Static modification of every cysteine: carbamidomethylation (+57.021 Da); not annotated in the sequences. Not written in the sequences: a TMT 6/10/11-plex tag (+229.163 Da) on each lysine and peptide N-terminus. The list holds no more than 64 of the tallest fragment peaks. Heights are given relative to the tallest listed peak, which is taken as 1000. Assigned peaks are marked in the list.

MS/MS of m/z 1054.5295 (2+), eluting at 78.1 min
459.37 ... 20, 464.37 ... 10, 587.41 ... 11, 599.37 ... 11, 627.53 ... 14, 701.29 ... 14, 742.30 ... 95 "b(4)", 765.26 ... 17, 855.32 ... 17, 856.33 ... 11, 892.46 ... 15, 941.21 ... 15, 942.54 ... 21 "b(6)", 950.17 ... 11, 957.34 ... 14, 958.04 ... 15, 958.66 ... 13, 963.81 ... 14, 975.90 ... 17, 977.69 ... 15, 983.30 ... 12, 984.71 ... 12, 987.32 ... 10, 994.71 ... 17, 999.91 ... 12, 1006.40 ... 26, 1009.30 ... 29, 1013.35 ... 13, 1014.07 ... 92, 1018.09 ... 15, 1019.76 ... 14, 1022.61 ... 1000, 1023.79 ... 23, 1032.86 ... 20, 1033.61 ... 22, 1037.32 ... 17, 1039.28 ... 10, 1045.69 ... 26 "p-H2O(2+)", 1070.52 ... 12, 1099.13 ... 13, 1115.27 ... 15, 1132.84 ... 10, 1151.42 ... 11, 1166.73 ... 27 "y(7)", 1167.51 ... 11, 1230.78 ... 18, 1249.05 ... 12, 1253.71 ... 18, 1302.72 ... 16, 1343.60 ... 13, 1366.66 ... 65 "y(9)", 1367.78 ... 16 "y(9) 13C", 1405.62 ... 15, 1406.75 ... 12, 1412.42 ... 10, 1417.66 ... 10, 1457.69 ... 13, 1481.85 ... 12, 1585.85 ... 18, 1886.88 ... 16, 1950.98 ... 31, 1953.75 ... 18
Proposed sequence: FSYDLSQCINQM(+15.99)K, probability 0.90
Modifications: oxidation on M12
Chemical formula: C86[13C]8H148N20[15N]2O28S2
Calculated mass: 2107.0484 Da
Matched intensity: 12%
From protein: Golgi membrane protein 1 (GOLM1, Q8NBJ4)
Residues: 152-164
Observed mass: 2107.044 Da
Residues the ladder does not order: F1-D4, L5-S6, Q7-K13

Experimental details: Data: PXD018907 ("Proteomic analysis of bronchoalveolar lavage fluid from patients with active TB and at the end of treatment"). This sample is of Homo sapiens origin. Recorded for this sample: material: bronchoalveolar lavage fluid supernatant; mixed groups: active TB pretreatment and end of treatment in one TMT set; extract: albumin and IgG depleted, C18 StageTip fractionated peptides; fraction: fraction 8. Proteolysis: trypsin. Instrument and fragmentation method: Orbitrap Fusion Lumos, CID. Fragment tolerance: 0.5 m/z.